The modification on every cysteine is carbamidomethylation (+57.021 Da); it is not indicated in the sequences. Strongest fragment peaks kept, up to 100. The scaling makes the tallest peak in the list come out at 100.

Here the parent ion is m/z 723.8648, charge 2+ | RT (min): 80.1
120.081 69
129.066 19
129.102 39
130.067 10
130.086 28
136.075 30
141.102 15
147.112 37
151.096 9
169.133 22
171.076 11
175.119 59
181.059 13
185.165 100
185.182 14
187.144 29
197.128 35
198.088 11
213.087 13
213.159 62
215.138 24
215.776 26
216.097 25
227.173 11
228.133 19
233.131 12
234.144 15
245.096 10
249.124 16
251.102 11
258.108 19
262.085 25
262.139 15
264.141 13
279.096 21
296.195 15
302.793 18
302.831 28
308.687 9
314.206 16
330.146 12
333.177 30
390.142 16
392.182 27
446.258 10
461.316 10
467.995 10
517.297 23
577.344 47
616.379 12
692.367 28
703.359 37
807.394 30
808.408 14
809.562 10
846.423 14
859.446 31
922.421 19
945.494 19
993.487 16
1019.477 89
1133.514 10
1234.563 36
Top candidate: VITNPDDDAAFLR
Probability: 99%
Could also be: -
Explained intensity: 39%
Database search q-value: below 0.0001
Measured neutral mass: 1445.715 Da
Residues the ladder does not order: V1-I2, A9-L12
Interpreted peaks: 175.119: y1; 577.344: y5; 692.367: y6; 807.394: y7; 922.421: y8; 1019.477: y9; 1133.514: y10; 1234.563: y11; 213.159: b2; 314.206: b3; 296.195: b3-H2O; 185.165: a2; 258.108: DAA internal; 120.081: imm(F)

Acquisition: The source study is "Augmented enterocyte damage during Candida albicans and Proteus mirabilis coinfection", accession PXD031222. The study covers Candida albicans and Proteus mirabilis HI4320. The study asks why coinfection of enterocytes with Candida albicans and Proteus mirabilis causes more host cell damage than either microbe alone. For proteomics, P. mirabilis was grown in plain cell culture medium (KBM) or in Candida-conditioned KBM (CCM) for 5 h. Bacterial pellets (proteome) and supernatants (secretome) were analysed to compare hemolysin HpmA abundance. The sample: strain: HI4320; medium: KBM cell culture medium; treatment: none (unconditioned medium); time: 5 h. The proteins were cleaved with trypsin. Recorded on Q Exactive HF.